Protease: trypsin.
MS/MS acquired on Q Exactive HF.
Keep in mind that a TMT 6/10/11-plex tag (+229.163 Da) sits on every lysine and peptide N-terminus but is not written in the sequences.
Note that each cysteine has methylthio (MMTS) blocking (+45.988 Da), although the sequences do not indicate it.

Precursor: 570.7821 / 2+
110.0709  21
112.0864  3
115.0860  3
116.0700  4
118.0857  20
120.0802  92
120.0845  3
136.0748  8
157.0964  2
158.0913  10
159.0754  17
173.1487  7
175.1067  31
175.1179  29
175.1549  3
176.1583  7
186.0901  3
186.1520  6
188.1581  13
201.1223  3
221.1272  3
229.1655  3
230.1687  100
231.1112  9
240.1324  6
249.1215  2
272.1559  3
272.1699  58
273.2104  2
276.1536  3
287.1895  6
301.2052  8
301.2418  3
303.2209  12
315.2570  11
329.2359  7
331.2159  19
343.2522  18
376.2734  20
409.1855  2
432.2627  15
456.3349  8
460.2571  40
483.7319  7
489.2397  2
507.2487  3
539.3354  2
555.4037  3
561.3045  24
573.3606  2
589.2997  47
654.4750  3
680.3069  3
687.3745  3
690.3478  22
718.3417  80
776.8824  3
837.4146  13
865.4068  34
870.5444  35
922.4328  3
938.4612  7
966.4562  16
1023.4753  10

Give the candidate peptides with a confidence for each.
TEEEFTGV - 0.99

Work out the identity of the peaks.
118.0857 y1; 120.0802 imm. F; 157.0964 y2-H2O; 159.0754 TG internal; 175.1067 y2; 221.1272 FT-CO internal; 230.1687 cleaved tag; 231.1112 FT-H2O internal; 249.1215 FT internal; 276.1536 y3; 303.2209 a1; 331.2159 b1; 432.2627 a2; 460.2571 b2; 561.3045 a3; 589.2997 b3; 690.3478 a4; 718.3417 b4; 837.4146 a5; 865.4068 b5; 938.4612 a6; 966.4562 b6; 1023.4753 b7

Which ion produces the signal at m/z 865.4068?
Peak at m/z 865.4068, assigned b5: the first 5 residues (TEEEF), charge 1+.

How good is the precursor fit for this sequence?
The calculated m/z equals 570.7847; accordingly, the error equals -4.6 ppm.